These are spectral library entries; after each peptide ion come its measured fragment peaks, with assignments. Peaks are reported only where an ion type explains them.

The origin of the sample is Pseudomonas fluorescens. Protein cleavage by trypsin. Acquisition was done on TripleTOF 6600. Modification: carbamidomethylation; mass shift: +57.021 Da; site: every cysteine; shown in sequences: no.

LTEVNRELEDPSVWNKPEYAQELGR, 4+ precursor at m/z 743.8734
[86.096, 0.10](imm L/I) [159.092, 0.05](imm W) [187.142, 0.05](a2) [215.140, 0.06](b2) [600.298, 0.05](b10^2+)
[602.320, 0.03](y5) [673.357, 0.03](y6) [745.877, 0.27](y12^2+) [836.420, 0.06](y7) [1062.522, 1.00](y9)
[1084.554, 0.05](b9) [1171.601, 0.07](a10) [1190.610, 0.04](y10) [1199.589, 0.36](b10) [1304.667, 0.07](y11)
[1490.732, 0.03](y12) [1589.815, 0.03](y13) [1676.849, 0.05](y14) [1773.884, 0.48](y15) [1888.919, 0.12](y16)
[2758.324, 0.37](y23) [2859.393, 0.05](y24)
Conf.: 0.99

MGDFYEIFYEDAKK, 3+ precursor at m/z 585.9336
[86.097, 0.68](imm L/I) [104.053, 0.35](imm M) [120.081, 0.42](imm F) [129.102, 0.23](y1-H2O) [136.077, 0.19](imm Y)
[590.312, 0.25](y5) [743.266, 0.13](b6) [753.380, 0.85](y6) [900.445, 1.00](y7) [1013.532, 0.34](y8)
[1142.562, 0.22](y9) [1452.712, 0.11](y11) [1567.735, 0.17](y12) [1624.757, 1.00](y13)
Conf.: 0.95
Competing matches: MGDFYELFYEDAKK, 0.05